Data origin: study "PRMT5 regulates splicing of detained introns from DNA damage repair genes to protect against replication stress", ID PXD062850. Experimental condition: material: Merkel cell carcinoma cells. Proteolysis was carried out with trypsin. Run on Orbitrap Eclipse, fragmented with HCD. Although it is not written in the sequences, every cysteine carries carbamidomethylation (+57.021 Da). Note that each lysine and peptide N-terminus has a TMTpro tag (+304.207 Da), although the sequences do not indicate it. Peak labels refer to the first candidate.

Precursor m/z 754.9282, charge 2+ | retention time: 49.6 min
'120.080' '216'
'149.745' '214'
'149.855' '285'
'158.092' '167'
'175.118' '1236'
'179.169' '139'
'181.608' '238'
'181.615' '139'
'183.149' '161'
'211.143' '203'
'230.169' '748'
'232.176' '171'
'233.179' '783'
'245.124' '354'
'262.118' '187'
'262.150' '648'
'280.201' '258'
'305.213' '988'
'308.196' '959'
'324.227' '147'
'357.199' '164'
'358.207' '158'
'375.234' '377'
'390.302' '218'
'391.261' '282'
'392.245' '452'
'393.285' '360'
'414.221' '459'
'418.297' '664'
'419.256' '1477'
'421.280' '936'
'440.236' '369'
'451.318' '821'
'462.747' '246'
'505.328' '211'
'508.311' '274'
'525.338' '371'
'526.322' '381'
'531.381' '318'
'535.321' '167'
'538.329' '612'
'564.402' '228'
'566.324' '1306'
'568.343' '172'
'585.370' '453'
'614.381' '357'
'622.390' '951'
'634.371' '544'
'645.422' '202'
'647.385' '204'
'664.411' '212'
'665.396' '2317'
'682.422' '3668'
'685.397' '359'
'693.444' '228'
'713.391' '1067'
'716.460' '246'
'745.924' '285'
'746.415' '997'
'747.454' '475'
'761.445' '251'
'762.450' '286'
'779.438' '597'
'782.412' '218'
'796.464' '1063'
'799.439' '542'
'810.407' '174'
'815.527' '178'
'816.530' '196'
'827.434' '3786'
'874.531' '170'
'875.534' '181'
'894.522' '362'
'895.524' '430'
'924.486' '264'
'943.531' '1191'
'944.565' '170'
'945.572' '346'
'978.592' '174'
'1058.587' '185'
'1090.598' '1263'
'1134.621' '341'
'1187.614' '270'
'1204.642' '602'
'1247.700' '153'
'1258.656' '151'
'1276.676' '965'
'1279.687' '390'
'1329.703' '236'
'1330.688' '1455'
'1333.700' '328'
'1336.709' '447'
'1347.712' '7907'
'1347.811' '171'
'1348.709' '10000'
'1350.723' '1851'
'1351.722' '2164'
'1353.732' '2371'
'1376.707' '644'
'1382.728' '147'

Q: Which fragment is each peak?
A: 175.118 y1, 262.150 y2, 375.234 y3, 585.370 y5, 682.422 y6, 796.464 y7, 943.531 y8, 1090.598 y9, 419.256 b1, 566.324 b2, 713.391 b3, 827.434 b4, 924.486 b5, 1134.621 b7, 1247.700 b8, 158.092 y1-NH3, 245.124 y2-NH3, 358.207 y3-NH3, 568.343 y5-NH3, 664.411 y6-H2O, 665.396 y6-NH3, 779.438 y7-NH3, 810.407 b4-NH3, 391.261 a1, 538.329 a2, 685.397 a3, 799.439 a4, 745.924 precursor-H2O++, 746.415 precursor-NH3++, 308.196 int(PPI), 324.227 int(PII), 421.280 int(PPII), 508.311 int(PPIIS), 120.080 imm. F, 305.213 tag ion

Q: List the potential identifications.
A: NFFNPPIISR
Conf.: 0.99

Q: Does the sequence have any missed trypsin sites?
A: No site was missed.